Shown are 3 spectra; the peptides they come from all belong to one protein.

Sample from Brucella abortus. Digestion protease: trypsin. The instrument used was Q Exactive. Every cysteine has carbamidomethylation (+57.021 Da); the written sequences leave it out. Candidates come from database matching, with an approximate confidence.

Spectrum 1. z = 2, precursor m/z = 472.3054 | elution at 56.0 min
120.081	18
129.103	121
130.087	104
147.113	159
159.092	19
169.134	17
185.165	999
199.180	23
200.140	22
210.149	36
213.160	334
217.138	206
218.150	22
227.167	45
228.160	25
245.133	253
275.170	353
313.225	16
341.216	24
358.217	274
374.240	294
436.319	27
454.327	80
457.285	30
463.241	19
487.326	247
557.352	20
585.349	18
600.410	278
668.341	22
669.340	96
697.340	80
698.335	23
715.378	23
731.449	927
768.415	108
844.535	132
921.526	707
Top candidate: VIMLLVGAK
Match probability: 0.99
Lower-ranked matches: none
Ion assignments: 129.103: y1-H2O | 130.087: y1-NH3 | 147.113: y1 | 185.165: a2 | 200.140: y2-H2O | 213.160: b2 | 217.138: int. IM-CO | 218.150: y2 | 245.133: int. IM | 275.170: y3 | 341.216: int. LVGA | 358.217: int. IML | 374.240: y4 | 457.285: b4 | 487.326: y5 | 600.410: y6 | 731.449: y7 | 844.535: y8

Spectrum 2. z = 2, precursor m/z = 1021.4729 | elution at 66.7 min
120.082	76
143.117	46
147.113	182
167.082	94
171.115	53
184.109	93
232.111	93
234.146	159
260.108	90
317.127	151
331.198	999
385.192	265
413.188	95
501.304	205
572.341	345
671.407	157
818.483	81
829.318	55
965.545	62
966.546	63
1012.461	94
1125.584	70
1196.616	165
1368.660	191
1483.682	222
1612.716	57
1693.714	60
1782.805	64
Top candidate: QMGLEDGDACFFVAGLPSK
Match probability: 0.99
Lower-ranked matches: none
Ion assignments: 120.082: Imm-F | 143.117: int. GL-CO | 147.113: y1 | 171.115: int. GL | 232.111: a2 | 234.146: y2 | 260.108: b2 | 317.127: b3 | 331.198: y3 | 413.188: b4-NH3 | 501.304: y5 | 572.341: y6 | 671.407: y7 | 818.483: y8 | 829.318: b8-NH3 | 965.545: y9 | 966.546: y9 iso1 | 1012.461: prec-H2O²⁺ | 1125.584: y10 | 1196.616: y11 | 1368.660: y13 | 1483.682: y14 | 1612.716: y15 | 1693.714: b16-H2O | 1782.805: y17

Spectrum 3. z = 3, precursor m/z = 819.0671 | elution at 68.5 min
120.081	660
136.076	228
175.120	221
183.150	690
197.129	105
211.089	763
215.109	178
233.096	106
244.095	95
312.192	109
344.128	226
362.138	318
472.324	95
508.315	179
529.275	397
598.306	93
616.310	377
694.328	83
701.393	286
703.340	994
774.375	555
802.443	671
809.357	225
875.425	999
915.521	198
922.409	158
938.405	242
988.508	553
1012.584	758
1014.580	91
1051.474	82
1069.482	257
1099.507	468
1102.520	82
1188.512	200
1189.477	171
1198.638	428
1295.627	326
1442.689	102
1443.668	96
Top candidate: MTEIGFNEFSTPILTASSPEGAR
Match probability: 0.99
Lower-ranked matches: none
Ion assignments: 120.081: Imm-F | 175.120: y1 | 233.096: b2 | 244.095: int. NE | 312.192: int. TPI | 344.128: b3-H2O | 362.138: b3 | 529.275: y5 | 616.310: y6 | 703.340: y7 | 774.375: y8 | 875.425: y9 | 922.409: b8 | 988.508: y10 | 1069.482: b9 | 1198.638: y12
Further peaks fit a co-eluting peptide: LLDAAEHYDAPVFPITGGDLLAR (3+, m/z 818.76): 472.324: y4 | 701.393: y7 | 802.443: y8 | 1012.584: y10 | 1099.507: b10 | 1295.627: b12

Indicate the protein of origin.
Aspartate--tRNA(Asp/Asn) ligase (aspS, Q57DZ8).

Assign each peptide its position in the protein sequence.
MTEIGFNEFSTPILTASSPEGAR (156-178), QMGLEDGDACFFVAGLPSK (388-406), VIMLLVGAK (544-552).

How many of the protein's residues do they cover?
Covered: 51 of 595 residues = 9%.